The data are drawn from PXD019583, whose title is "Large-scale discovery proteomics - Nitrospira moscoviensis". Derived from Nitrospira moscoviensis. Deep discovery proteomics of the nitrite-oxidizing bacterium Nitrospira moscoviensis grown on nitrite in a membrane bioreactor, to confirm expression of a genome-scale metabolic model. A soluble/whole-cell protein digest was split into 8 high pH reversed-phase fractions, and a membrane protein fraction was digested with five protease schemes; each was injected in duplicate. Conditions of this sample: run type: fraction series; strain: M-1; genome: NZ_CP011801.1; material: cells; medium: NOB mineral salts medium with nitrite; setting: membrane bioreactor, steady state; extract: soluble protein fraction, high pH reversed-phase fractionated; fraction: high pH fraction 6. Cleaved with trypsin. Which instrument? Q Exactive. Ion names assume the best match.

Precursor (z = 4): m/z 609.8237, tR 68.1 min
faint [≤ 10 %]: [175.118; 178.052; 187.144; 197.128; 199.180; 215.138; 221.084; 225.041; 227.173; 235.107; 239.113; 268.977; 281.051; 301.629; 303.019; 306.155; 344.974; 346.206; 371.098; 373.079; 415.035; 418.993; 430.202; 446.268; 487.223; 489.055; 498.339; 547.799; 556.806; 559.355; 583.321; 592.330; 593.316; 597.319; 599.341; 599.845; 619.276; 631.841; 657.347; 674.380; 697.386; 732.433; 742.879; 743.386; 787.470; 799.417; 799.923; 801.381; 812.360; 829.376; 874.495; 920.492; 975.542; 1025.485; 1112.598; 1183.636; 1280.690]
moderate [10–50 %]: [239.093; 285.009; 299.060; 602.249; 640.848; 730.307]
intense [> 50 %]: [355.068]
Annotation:
175.12,y1
446.27,y4
559.36,y5
674.38,y6
787.47,y7
874.50,y8
975.54,y9
1112.60,y10
556.81,y10 2+
1183.64,y11
1280.69,y12
640.85,y12 2+
697.39,y13 2+
430.20,b4
487.22,b5
602.25,b6
301.63,b6 2+
730.31,b7
829.38,b8
657.35,y6-NH3
547.80,y10-H2O 2+
583.32,y11-H2O 2+
631.84,y12-H2O 2+
235.11,b5-H2O 2+
801.38,a8
306.16,int PAH
Proposed peptide: RGSEGDQVLTIPAHTSLDLGTLR [confident]
Chemical formula: C103H174N32O36
Calculated mass: 2435.2769 Da
Mass error: -4.6 ppm
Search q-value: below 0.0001
Species: Nitrospira moscoviensis
Observed mass: 2435.266 Da